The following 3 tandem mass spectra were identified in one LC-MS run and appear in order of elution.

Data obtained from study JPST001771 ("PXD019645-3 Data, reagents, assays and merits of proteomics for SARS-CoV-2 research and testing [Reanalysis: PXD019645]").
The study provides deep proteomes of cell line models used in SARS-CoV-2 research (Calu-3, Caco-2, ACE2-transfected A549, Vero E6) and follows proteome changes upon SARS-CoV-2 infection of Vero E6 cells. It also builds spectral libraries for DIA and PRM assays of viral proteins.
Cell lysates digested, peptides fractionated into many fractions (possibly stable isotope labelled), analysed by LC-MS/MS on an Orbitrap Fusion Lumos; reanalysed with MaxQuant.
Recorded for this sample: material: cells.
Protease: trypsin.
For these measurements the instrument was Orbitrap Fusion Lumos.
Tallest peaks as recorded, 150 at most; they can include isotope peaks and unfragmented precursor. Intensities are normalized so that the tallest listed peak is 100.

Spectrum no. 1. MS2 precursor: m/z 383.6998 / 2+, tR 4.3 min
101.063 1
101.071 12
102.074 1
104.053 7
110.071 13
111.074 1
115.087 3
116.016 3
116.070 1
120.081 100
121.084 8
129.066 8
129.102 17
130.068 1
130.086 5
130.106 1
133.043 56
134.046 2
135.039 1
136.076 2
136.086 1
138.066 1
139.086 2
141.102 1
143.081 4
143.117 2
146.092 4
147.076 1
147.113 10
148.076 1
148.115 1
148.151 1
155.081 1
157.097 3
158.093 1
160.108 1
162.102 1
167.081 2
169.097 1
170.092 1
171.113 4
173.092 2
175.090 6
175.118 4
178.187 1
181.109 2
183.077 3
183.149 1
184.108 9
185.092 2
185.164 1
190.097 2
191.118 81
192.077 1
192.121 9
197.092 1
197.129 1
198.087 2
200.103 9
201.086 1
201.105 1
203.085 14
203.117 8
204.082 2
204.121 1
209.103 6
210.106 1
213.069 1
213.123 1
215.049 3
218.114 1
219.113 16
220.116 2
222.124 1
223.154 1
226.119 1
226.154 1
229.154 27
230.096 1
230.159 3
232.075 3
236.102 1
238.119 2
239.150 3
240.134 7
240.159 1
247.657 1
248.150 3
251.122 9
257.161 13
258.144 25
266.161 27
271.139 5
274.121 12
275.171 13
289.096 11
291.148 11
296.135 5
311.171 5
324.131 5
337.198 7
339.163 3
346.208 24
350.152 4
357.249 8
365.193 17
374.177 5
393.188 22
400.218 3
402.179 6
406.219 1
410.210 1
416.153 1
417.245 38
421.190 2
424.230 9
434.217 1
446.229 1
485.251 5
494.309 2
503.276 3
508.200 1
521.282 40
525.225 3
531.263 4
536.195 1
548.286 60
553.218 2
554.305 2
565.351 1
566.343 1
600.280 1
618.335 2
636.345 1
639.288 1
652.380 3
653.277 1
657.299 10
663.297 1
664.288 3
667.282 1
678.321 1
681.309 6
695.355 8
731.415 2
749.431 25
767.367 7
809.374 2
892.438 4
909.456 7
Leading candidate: AFMAAQK [99%]
Assigned peaks: 147.113 y1+, 275.171 y2+, 346.208 y3+, 417.245 y4+, 548.286 y5+, 695.355 y6+, 219.113 b2+, 350.152 b3+, 421.190 b4+, 129.102 y1-H2O+, 130.086 y1-NH3+, 257.161 y2-H2O+, 258.144 y2-NH3+, 400.218 y4-NH3+, 531.263 y5-NH3+, 678.321 y6-NH3+, 191.118 a2+, 115.087 internal-AA-CO, 143.081 internal-AA, 175.090 internal-MA-CO, 200.103 internal-AQ, 203.085 internal-MA, 271.139 internal-AAQ, 274.121 internal-MAA, 402.179 internal-MAAQ, 101.071 immonium Q, 104.053 immonium M, 120.081 immonium F, 102.074 immonium Q 13C, 121.084 immonium F 13C, 130.106 y1-H2O+ 13C, 148.115 y1+ 13C, 192.121 a2+ 13C, 201.105 internal-AQ 13C, 220.116 b2+ 13C

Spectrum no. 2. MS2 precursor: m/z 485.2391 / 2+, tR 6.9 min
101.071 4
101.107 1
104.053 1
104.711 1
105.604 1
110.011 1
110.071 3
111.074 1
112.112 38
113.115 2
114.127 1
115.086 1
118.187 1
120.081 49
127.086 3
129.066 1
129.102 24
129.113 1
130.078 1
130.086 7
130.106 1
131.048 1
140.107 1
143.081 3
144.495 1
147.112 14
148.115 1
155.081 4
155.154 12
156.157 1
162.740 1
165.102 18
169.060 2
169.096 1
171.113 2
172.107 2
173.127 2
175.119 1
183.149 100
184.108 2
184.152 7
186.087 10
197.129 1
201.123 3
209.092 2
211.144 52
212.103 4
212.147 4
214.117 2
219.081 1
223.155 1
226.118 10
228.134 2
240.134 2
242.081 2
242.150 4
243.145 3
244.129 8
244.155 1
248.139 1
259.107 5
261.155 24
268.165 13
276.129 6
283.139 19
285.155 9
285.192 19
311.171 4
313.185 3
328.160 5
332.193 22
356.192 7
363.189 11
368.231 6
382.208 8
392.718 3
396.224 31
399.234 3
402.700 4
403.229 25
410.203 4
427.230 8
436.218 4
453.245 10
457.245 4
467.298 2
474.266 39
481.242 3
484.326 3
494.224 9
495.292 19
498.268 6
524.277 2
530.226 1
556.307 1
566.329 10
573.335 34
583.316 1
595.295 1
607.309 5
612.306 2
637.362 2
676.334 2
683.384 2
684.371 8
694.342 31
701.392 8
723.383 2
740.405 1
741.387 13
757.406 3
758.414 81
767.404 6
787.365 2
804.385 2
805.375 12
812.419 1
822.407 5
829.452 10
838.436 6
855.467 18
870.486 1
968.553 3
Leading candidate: FQSLMSEK [99%]
Assigned peaks: 147.112 y1+, 363.189 y3+, 494.224 y4+, 607.309 y5+, 694.342 y6+, 822.407 y7+, 276.129 b2+, 129.102 y1-H2O+, 130.086 y1-NH3+, 676.334 y6-H2O+, 804.385 y7-H2O+, 805.375 y7-NH3+, 402.700 y7-H2O++, 259.107 b2-NH3+, 248.139 a2+, 101.071 immonium Q, 101.107 immonium K, 104.053 immonium M, 120.081 immonium F, 148.115 y1+ 13C

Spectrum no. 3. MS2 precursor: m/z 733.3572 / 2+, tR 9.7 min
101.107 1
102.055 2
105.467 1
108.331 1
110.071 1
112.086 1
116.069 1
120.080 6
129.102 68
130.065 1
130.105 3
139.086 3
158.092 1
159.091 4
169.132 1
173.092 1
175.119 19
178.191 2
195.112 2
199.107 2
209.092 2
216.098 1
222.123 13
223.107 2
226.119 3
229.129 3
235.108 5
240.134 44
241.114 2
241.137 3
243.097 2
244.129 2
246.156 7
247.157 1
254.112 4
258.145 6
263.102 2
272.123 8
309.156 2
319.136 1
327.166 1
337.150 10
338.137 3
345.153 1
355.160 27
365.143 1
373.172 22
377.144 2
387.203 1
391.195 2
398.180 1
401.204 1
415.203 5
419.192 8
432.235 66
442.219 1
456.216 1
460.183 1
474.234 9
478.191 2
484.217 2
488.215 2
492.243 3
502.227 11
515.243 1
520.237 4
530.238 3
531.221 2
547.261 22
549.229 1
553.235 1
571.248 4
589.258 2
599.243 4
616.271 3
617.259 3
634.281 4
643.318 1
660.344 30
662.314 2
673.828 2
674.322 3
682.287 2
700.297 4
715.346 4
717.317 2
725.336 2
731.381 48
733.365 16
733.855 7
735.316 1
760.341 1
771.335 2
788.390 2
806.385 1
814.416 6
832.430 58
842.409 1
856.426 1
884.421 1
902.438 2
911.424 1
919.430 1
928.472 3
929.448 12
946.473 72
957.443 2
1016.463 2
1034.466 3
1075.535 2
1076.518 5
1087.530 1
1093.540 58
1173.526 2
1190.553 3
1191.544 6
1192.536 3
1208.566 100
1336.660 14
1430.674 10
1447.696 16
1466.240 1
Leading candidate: EKDFNTALDWAR [99%]
Assigned peaks: 175.119 y1+, 246.156 y2+, 432.235 y3+, 547.261 y4+, 660.344 y5+, 731.381 y6+, 832.430 y7+, 946.473 y8+, 1093.540 y9+, 1208.566 y10+, 1336.660 y11+, 258.145 b2+, 373.172 b3+, 520.237 b4+, 634.281 b5+, 158.092 y1-NH3+, 229.129 y2-NH3+, 415.203 y3-NH3+, 530.238 y4-NH3+, 643.318 y5-NH3+, 814.416 y7-H2O+, 929.448 y8-NH3+, 1075.535 y9-H2O+, 1076.518 y9-NH3+, 1190.553 y10-H2O+, 1191.544 y10-NH3+, 240.134 b2-H2O+, 355.160 b3-H2O+, 502.227 b4-H2O+, 616.271 b5-H2O+, 617.259 b5-NH3+, 717.317 b6-H2O+, 1016.463 b9-H2O+, 102.055 a1+, 492.243 a4+, 173.092 internal-TA, 216.098 internal-NT, 235.108 internal-DF-CO, 244.129 internal-KD, 263.102 internal-DF, 377.144 internal-DFN, 391.195 internal-KDF, 401.204 internal-TALD, 478.191 internal-DFNT, 101.107 immonium K, 112.086 immonium R-NH3, 120.080 immonium F, 159.091 immonium W, 241.137 b2-H2O+ 13C, 247.157 y2+ 13C